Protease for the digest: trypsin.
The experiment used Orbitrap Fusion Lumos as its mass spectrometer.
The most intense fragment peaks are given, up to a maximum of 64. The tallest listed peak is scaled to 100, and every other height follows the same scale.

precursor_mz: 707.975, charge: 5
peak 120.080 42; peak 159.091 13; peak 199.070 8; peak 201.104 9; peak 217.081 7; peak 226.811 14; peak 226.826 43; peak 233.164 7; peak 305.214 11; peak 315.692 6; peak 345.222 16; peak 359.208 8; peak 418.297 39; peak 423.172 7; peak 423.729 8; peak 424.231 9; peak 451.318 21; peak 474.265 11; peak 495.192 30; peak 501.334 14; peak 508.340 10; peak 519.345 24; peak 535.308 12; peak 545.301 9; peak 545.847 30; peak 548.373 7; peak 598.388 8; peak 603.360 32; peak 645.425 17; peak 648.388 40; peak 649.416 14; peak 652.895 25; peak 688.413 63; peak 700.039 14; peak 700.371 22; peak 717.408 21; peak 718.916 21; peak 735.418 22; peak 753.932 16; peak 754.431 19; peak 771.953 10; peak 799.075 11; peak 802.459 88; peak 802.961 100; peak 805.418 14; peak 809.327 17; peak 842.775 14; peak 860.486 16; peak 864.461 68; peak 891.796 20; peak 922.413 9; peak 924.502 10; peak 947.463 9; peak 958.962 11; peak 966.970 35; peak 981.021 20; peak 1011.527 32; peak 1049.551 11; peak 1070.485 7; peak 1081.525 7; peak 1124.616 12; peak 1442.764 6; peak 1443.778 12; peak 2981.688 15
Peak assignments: y(3) +GIR (345.222), y(4) +E (474.265), y(5) +A (545.301), y(7)++ +K[TMTpro]L (545.847), y(8)++ +D (603.360), y(9)++ +V (652.895), y(10)++ +A (688.413), y(11)++ +M (753.932), y(12)++ +P (802.459), y(12)+++ (535.308), y(15)++ +NQD (981.021), y(16)++ +H (1049.551), y(16)+++ (700.039), b(1) +[TMTpro]-I (418.297), b(2) +T (519.345), b(3) +E (648.388), b(4) +S (735.418), b(5) +E (864.461), b(6) +F (1011.527), b(7) +L (1124.616), b(13)++ (966.970), b(2)-H2O (501.334), b(4)-H2O (717.408), int. ES-H2O (199.070), int. ES (217.081), int. HNQD (495.192), F immonium (120.080), W immonium (159.091), tag ion (305.214), y(16)+++ iso1 (700.371), y(11)++ iso1 (754.431), y(12)++ iso1 (802.961)
Putative IDs:
1. [TMTpro]-ITESEFLWQHNQDPMAVDK[TMTpro]LAEGIR 99%
Molecular formula: C145[13C]14H249N37[15N]4O47S
Theoretical neutral mass: 3534.8426 Da
Intensity explained: 70%
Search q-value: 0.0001
Precursor neutral mass: 3534.839 Da